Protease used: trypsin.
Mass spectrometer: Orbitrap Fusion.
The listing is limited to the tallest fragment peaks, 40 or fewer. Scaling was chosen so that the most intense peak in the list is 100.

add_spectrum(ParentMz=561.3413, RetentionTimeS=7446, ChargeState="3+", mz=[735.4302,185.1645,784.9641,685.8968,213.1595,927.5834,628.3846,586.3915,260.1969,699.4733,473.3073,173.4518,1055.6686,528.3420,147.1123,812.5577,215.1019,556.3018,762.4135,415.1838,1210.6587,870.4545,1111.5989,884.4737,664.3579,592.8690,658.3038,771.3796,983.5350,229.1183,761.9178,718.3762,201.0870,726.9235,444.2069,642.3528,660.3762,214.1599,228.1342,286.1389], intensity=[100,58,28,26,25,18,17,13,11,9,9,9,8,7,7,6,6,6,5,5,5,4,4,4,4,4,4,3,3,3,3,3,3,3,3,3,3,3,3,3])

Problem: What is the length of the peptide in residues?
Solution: Number of residues: 15.

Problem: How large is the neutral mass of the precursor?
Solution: Using (m/z − 1.00728) × 3, the mass is 1681.002 Da.

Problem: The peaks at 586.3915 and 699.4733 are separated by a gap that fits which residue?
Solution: The gap comes to 113.0818. The residue that fits is leucine or isoleucine (L/I), residue mass 113.0841.

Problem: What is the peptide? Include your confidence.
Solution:
- IVVDAEKDLLLNVLK 0.99

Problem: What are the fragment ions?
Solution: y1 (147.1123), a2 (185.1645), internal-AE (201.0870), b2 (213.1595), internal-VD (215.1019), internal-LN (228.1342), internal-DL (229.1183), y2 (260.1969), internal-VDA (286.1389), internal-VDAE (415.1838), internal-DAEK (444.2069), y4 (473.3073), y9²⁺ (528.3420), y5 (586.3915), y10²⁺ (592.8690), y11²⁺ (628.3846), y12²⁺ (685.8968), y6 (699.4733), y13-NH3²⁺ (726.9235), y13²⁺ (735.4302), y14²⁺ (784.9641), y7 (812.5577), b8 (870.4545), y8 (927.5834), b9 (983.5350), y9 (1055.6686)

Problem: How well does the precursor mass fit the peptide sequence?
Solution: Calculated m/z: 561.3415; error: -0.3 ppm.